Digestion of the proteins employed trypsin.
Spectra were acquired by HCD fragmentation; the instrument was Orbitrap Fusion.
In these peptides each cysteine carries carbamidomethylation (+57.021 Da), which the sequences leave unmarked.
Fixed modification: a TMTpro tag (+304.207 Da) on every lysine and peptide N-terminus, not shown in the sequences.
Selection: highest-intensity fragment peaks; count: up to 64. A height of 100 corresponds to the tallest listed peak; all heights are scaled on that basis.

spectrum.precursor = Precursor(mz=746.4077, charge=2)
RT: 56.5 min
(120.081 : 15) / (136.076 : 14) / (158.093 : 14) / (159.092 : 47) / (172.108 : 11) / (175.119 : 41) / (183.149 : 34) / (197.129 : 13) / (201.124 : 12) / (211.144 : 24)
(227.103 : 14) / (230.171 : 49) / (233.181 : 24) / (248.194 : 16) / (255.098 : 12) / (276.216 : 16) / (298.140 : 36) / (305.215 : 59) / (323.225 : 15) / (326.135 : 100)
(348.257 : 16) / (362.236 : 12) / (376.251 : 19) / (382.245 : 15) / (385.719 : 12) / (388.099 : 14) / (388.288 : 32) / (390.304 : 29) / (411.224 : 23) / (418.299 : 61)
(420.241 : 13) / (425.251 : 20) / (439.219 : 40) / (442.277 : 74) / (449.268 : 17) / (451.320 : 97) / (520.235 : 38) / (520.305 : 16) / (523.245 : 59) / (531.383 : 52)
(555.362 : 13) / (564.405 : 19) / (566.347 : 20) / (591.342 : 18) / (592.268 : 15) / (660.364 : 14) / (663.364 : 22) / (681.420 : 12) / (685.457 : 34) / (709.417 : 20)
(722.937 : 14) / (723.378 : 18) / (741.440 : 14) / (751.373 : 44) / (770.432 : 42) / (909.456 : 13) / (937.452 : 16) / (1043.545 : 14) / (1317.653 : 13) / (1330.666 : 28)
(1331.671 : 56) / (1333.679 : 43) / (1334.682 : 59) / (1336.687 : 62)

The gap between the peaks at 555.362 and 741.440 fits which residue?
The gap is 186.078, which matches tryptophan (W), residue mass 186.079.

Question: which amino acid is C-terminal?
Arginine, R.

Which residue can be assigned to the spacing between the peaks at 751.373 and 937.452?
The difference is 186.079, which corresponds to tryptophan (W), residue mass 186.079.

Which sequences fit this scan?
GSAACWLPLGR 99%

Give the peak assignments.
{"158.093": "y(1)-NH3", "159.092": "immonium W", "175.119": "y(1)", "305.215": "whole tag", "362.236": "b(1)", "425.251": "y(4)-NH3", "442.277": "y(4)", "449.268": "b(2)", "520.305": "b(3)", "555.362": "y(5)", "591.342": "b(4)", "723.378": "a(5)", "741.440": "y(6)", "751.373": "b(5)", "909.456": "a(6)", "937.452": "b(6)", "1043.545": "y(9)"}

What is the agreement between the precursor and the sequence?
The computed m/z is 746.4067; the error is therefore +1.3 ppm.

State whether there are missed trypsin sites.
Count: 0.

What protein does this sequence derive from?
Protein unc-13 homolog A (Unc13a, Q62768), residues 1679 to 1689.